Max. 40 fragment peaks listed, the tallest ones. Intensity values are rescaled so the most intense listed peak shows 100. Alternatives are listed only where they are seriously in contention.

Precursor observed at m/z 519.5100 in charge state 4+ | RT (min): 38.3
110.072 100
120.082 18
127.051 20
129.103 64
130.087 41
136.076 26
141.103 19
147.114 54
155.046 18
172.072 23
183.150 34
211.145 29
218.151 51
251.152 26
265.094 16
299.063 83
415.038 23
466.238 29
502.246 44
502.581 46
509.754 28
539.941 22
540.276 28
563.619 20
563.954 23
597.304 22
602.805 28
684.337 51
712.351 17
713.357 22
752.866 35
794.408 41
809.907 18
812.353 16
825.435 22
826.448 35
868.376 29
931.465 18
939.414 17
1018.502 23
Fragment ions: y11²⁺ at 602.805; y12²⁺ at 684.337; y13²⁺ at 752.866; y13³⁺ at 502.246; y14³⁺ at 539.941; y15³⁺ at 563.619; y16³⁺ at 597.304; y13³⁺ isotope at 502.581; y14³⁺ isotope at 540.276; y15³⁺ isotope at 563.954
Best match: NGNTALHYSVSHSNFSIVK (0.90)
PTMs: none | Formula: C91H139N27O29 | Theoretical neutral mass: 2074.0232 Da | Error: -5.9 ppm | Share of listed intensity explained: 25% | Bonds covered: 6 of 18 | Precursor neutral mass: 2074.011 Da

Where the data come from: The sample was sourced from Homo sapiens. For these spectra the fragmentation method was HCD.